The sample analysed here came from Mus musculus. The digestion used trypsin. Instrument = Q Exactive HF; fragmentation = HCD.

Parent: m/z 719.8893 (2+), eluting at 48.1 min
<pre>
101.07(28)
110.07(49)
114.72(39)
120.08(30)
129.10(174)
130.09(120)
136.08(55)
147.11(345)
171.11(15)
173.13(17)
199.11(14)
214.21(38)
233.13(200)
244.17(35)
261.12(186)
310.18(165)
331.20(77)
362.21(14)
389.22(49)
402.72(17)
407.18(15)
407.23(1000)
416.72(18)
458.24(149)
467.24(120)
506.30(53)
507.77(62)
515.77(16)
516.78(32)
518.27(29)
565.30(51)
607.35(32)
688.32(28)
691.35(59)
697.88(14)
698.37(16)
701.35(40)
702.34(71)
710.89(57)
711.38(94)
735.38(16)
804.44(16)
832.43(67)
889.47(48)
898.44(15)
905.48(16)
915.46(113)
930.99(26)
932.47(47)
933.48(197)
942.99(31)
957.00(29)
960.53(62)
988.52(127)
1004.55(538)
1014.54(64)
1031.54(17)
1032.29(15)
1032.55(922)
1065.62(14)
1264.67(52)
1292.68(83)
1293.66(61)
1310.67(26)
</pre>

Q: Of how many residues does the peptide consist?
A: 12 residues in total.

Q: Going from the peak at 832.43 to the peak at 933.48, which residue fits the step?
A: The residue matching the gap of 101.05 is threonine (T), residue mass 101.05.

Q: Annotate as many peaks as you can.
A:
147.11 y1+
310.18 y2+
407.23 y3+
506.30 y4+
607.35 y5+
199.11 b2+
518.27 b4+
832.43 b7+
416.72 b7++
933.48 b8+
467.24 b8++
1032.55 b9+
516.78 b9++
565.30 b10++
129.10 y1-H2O+
130.09 y1-NH3+
389.22 y3-H2O+
915.46 b8-H2O+
458.24 b8-H2O++
1014.54 b9-H2O+
507.77 b9-H2O++
171.11 a2+
804.44 a7+
1004.55 a9+
710.89 prec-H2O++
711.38 prec-NH3++
233.13 PY-CO internal
261.12 PY internal
136.08 immonium Y

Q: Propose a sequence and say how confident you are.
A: PTYRNSITVPYK (0.99)

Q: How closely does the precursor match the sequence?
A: With a calculated m/z of 719.8881, the error comes to +1.7 ppm.

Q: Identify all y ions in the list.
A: y1, y2, y3, y4 and y5.

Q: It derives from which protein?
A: Transcriptional activator protein Pur-alpha (Pura, P42669), residues 250 to 261.

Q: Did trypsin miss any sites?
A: 1 (after R4).